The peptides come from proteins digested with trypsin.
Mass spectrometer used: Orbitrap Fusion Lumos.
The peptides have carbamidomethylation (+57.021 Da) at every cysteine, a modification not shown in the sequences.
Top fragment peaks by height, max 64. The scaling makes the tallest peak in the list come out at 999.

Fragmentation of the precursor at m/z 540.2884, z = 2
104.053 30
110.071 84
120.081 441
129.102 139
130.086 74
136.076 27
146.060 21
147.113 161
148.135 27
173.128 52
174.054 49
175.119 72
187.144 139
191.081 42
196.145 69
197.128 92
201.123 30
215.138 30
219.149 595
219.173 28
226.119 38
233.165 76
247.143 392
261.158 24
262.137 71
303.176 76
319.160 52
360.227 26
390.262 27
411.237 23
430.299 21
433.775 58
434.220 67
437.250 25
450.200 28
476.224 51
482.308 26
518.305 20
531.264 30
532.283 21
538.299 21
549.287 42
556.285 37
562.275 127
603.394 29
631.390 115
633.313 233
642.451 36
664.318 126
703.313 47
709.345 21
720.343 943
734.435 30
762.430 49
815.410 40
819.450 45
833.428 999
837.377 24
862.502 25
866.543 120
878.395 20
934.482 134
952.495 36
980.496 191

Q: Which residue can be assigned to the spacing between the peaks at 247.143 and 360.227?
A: Here the gap is 113.084, a match for leucine or isoleucine (L/I) with its residue mass of 113.084.

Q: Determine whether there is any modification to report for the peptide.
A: Nope.

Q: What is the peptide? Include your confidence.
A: VFLSAQMQR (confidence 99%)

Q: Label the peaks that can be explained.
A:
104.053	M immonium
120.081	F immonium
173.128	internal LS-28
175.119	y1
201.123	internal LS
219.149	a2
233.165	internal FL-28
247.143	b2
261.158	internal FL
303.176	y2
360.227	b3
434.220	y3
562.275	y4
633.313	y5
703.313	y6-17
720.343	y6
815.410	y7-18
833.428	y7
980.496	y8

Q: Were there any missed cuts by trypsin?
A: Zero missed sites.